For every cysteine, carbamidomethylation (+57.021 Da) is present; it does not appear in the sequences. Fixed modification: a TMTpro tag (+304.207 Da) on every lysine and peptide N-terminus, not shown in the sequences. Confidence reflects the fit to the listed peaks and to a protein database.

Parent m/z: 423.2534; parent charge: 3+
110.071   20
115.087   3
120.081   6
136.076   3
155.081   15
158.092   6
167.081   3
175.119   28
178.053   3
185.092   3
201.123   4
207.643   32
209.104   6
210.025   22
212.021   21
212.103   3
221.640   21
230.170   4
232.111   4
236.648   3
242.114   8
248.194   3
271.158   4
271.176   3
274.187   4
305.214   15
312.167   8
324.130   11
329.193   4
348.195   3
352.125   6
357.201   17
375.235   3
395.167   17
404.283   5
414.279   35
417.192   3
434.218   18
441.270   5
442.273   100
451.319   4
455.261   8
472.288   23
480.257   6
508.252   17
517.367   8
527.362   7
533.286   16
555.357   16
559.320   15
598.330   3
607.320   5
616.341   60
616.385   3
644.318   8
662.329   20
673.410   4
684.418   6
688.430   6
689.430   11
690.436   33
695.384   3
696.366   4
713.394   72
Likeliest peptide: HLPGSPSIR [0.99]
Modified residues: only the fixed ones | Formula: C50[13C]7H95N15[15N]2O15 | Calculated mass: 1266.7369 Da | Intensity explained: 60% | Bonds covered: 7 of 8 | Protein's organism: Mus musculus | Observed mass: 1266.738 Da
Fragment ions:
- y1, 175.119
- y3, 375.235
- y4, 472.288
- y4 2+, 236.648
- y5, 559.320
- y6, 616.341
- y7, 713.394
- y7 2+, 357.201
- b1, 442.273
- b1 2+, 221.640
- b2, 555.357
- y1-NH3, 158.092
- y2-NH3, 271.176
- y4-NH3, 455.261
- y5-H2O 2+, 271.158
- y6-H2O, 598.330
- y7-H2O, 695.384
- y7-NH3, 696.366
- y7-H2O 2+, 348.195
- a1, 414.279
- a2, 527.362
- int PG, 155.081
- int SP-H2O, 167.081
- int SP, 185.092
- int SI, 201.123
- int PGS, 242.114
- immonium H, 110.071
- whole tag, 305.214

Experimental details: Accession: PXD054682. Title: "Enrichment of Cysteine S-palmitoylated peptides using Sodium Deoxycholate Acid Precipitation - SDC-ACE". Organisms in this study: Acyrthosiphon pisum and Mus musculus. Sample conditions: material: tissue membrane protein fraction (pooled TMT mix of six tissues); tmt channels: kidney, heart, brain, liver, brown adipose tissue, white adipose tissue (2 replicates each), tissue mixture; extract: SDC-ACE enriched de-palmitoylated peptides; method: TMTpro labelling, high pH RP fractionation, Orbitrap Exploris 480, HCD; fraction: high pH fraction 04. The proteins had been digested by trypsin. Dissociation method: HCD.